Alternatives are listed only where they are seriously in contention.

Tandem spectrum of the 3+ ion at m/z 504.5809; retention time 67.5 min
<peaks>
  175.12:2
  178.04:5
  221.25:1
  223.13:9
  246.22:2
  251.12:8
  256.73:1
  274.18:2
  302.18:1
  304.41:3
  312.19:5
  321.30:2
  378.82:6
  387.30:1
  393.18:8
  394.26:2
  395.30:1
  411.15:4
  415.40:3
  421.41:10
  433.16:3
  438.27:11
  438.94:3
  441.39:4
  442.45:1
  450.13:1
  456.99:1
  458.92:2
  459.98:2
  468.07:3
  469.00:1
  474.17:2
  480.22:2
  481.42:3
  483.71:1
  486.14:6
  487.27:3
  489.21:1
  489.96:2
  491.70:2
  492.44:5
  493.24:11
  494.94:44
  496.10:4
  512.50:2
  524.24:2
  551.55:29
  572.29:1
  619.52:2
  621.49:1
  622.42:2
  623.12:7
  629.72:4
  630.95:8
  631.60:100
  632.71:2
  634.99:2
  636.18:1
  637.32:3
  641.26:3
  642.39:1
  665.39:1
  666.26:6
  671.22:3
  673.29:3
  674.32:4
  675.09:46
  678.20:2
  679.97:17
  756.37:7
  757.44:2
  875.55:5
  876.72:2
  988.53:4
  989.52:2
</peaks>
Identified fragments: 875.55 y7 | 438.27 y7++ | 988.53 y8 +I | 494.94 y8++ | 551.55 y9++ +I | 631.60 y10++ +C[Carbamidomethyl] | 421.41 y10+++ | 675.09 y11++ +S | 251.12 b2 +YS | 411.15 b3 +C[Carbamidomethyl] | 637.32 b5 +II | 393.18 b3-H2O | 223.13 a2 | 394.26 b3-H2O 13C | 876.72 y7 13C | 989.52 y8 13C
Hits: {"YSC[Carbamidomethyl]IILDEAHER[Label:13C(6)]": "almost certain"}
Formula: C58[13C]6H100N18O22S
Theoretical neutral mass: 1510.7182 Da
Mass error: +1.8 ppm
Share of listed intensity explained: 61%
Bond coverage: 5 of 11
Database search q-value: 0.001
Observed mass: 1510.721 Da

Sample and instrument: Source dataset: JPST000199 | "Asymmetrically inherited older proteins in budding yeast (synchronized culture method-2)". The sample analysed here came from Saccharomyces cerevisiae. Proteolysis: trypsin. Mass spectrometer used: LTQ Orbitrap. Fragment tolerance: 0.5 m/z.